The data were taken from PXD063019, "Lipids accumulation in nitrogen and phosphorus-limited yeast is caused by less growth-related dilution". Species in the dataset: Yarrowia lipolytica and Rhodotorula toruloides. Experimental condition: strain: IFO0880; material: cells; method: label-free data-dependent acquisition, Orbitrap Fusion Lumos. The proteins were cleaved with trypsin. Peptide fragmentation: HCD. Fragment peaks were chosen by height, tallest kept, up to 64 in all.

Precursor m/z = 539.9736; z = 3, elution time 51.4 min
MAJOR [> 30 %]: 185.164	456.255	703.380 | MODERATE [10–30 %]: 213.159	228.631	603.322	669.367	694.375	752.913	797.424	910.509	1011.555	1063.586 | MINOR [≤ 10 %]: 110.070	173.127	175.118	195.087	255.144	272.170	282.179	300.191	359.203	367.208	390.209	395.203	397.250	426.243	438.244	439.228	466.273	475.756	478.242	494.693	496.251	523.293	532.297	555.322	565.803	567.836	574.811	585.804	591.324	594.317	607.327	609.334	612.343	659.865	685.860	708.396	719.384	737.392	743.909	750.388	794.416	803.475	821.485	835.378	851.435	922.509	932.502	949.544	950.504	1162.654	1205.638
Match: LVSLGHTLQGGVPSPR (99%)
Mods: none; Monoisotopic mass: 1616.8998 Da; Precursor error: -0.5 ppm; Explained intensity: 89%; Measured neutral mass: 1616.899 Da; Order not fixed by the main ion series: none
Ion assignments: H immonium at 110.070, y1 at 175.118, a2 at 185.164, internal GH at 195.087, b2 at 213.159, y4²⁺ at 228.631, y2-NH3 at 255.144, y2 at 272.170, b3-H2O at 282.179, b3 at 300.191, y3 at 359.203, y8-H2O²⁺ at 390.209, internal SLGH at 395.203, y4-H2O at 438.244, y4-NH3 at 439.228, y4 at 456.255, b9-H2O²⁺ at 466.273, b11-H2O²⁺ at 523.293, b11²⁺ at 532.297, y5 at 555.322, y11-H2O²⁺ at 565.803, y11²⁺ at 574.811, y12-H2O²⁺ at 594.317, y12²⁺ at 603.322, y6 at 612.343, y13²⁺ at 659.865, y7 at 669.367, y14-H2O²⁺ at 694.375, y14²⁺ at 703.380, b7 at 708.396, y15-H2O²⁺ at 743.909, y15²⁺ at 752.913, y8 at 797.424, b8-H2O at 803.475, b8 at 821.485, y9 at 910.509, b9 at 949.544, y10 at 1011.555, b11 at 1063.586, b12 at 1162.654, y12 at 1205.638